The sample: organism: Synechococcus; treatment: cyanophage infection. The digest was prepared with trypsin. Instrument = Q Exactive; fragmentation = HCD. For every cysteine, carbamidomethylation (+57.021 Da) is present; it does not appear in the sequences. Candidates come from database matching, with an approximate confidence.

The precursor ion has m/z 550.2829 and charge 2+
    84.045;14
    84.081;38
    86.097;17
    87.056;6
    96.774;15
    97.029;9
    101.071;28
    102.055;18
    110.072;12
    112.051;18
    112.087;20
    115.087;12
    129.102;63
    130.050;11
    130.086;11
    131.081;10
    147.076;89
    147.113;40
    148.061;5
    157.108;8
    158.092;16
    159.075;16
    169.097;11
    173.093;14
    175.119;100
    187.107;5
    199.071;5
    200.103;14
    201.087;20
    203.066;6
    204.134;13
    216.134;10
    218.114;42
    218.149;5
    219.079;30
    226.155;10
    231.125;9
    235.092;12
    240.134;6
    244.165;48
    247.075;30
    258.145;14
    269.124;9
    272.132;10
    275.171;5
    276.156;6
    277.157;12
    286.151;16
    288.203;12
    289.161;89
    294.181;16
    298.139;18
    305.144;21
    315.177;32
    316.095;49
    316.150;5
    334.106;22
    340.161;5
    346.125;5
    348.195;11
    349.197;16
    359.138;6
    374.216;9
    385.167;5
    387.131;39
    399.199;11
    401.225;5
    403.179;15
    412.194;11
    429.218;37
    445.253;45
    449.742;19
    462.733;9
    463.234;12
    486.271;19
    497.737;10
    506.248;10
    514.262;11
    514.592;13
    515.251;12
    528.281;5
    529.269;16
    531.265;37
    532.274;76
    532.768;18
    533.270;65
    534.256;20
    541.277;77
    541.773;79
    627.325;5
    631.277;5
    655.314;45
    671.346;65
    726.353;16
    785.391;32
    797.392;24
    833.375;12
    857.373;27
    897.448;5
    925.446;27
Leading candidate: ASRNPEAAQR
Assignment confidence: high, 99%
Chemical formula: C43H74N18O16
Mass error: -1.6 ppm
Share of listed intensity explained: 38%
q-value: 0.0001
Precursor neutral mass: 1098.551 Da
Residues the ladder does not order: A1-S2, P5-E6
Fragment assignments: 175.119 y1+; 374.216 y3+; 445.253 y4+; 671.346 y6+; 785.391 y7+; 159.075 b2+; 315.177 b3+; 429.218 b4+; 655.314 b6+; 726.353 b7+; 797.392 b8+; 399.199 b8++; 925.446 b9+; 463.234 b9++; 157.108 y1-H2O+; 158.092 y1-NH3+; 286.151 y2-NH3+; 462.733 y8-NH3++; 506.248 y9-NH3++; 412.194 b4-NH3+; 131.081 a2+; 401.225 a4+; 627.325 a6+; 897.448 a9+; 541.277 precursor-H2O++; 541.773 precursor-NH3++; 298.139 int PEA; 84.045 immonium E-H2O; 87.056 immonium N; 101.071 immonium Q; 102.055 immonium E; 112.087 immonium R-NH3